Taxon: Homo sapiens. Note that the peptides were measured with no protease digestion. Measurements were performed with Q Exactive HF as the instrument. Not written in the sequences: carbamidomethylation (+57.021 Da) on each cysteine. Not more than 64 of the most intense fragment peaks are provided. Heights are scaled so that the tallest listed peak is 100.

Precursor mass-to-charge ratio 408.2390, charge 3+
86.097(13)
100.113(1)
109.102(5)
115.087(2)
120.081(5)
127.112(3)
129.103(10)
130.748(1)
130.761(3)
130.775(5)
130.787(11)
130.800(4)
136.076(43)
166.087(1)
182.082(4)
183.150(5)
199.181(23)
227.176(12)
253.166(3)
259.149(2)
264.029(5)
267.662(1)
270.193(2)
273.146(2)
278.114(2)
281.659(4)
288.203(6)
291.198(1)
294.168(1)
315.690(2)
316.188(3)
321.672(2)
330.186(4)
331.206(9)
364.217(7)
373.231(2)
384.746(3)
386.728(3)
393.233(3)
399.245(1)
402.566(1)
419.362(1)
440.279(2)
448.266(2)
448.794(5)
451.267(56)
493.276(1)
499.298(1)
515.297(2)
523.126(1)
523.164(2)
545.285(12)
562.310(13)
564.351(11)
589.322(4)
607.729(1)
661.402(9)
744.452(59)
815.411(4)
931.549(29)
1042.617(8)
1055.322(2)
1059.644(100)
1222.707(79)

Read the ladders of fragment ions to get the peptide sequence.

The precursor m/z of 408.2390 at charge 3+ translates to a neutral mass of 1221.695 Da.

Series: y; read from: C-terminus; start: water plus a proton (19.018):
y1 182.082: +163.064 = Y
y3 451.267: +269.185 = a gap, perhaps L/I + R
y4 564.351: +113.084 = L/I
y5 661.402: +97.051 = P
y7 931.549: +270.147 = a gap, perhaps N + R
y8 1059.644: +128.095 = K
End of the y ladder to MH+: 163.06 = Y

The b ions, taken from the N-terminus, build up from a proton (1.007):
b? 448.266: +447.259 = residues left unassigned
b? 562.310: +114.044 = N

From b 448.266, y 931.549 and the neutral mass: 156.11 = R

Together the steps give YKRNPL<269.185>Y, with each open stretch written as its mass. Read L as L or I.

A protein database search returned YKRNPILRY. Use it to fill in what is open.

LR weighs 269.185, for the gap of 269.185.
Peptide mass: 1221.698 Da (calculated).

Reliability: secure, 99%
Identified fragments: L/I immonium = 86.097 | Y immonium = 136.076 | y1 = 182.082 | internal IL-CO = 199.181 | internal IL = 227.176 | internal LR = 270.193 | b4-NH3(2+) = 273.146 | b4(2+) = 281.659 | b5-NH3(2+) = 321.672 | b5(2+) = 330.186 | y5(2+) = 331.206 | b6(2+) = 386.728 | internal KRN = 399.245 | precursor-NH3(3+) = 402.566 | b3 = 448.266 | y3 = 451.267 | b4-NH3 = 545.285 | b4 = 562.310 | y4 = 564.351 | y5 = 661.402 | y7 = 931.549 | y8-NH3 = 1042.617 | y8 = 1059.644 | precursor = 1222.707